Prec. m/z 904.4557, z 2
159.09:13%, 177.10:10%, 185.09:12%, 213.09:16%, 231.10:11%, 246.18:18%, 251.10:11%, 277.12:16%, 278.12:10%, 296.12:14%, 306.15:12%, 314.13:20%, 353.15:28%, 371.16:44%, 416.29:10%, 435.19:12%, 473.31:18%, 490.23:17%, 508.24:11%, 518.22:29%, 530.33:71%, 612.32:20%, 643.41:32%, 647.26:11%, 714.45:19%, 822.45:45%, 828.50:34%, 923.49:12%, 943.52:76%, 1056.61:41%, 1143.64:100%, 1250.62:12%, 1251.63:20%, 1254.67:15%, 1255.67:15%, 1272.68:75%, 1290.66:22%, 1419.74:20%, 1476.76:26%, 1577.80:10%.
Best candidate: ETTGFESLDNALGGGLVK (0.99)
Modifications: none; Chemical formula: C78H126N20O29; Calculated mass: 1806.9000 Da; Share of listed intensity explained: 73%; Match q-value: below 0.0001; From protein: DNA repair protein RadA (radA, O66827); Organism: Aquifex aeolicus; Order taken from the database: E1-T2, G15-L16, V17-K18
What each peak is: 213.09: b2-18, 231.10: b2, 246.18: y2, 277.12: internal FE, 306.15: internal TGF, 314.13: b3-18, 371.16: b4-18, 416.29: y4, 435.19: internal TGFE, 473.31: y5, 518.22: b5-18, 530.33: y6, 643.41: y7, 647.26: b6-18, 714.45: y8, 828.50: y9, 943.52: y10, 1056.61: y11, 1143.64: y12, 1254.67: y13-18, 1255.67: y13-18 isotope, 1272.68: y13, 1419.74: y14, 1476.76: y15

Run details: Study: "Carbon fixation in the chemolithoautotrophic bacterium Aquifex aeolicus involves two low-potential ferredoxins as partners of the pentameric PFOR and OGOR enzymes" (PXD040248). Origin (species): Aquifex aeolicus. Experimental condition: strain: VF5; material: cells; medium: SME mineral medium with thiosulfate under H2/CO2; time: late exponential phase; extract: total protein extract (5% SDS), S-Trap digestion. The peptides result from digestion with trypsin. Spectra were acquired by HCD fragmentation; the instrument was Q Exactive.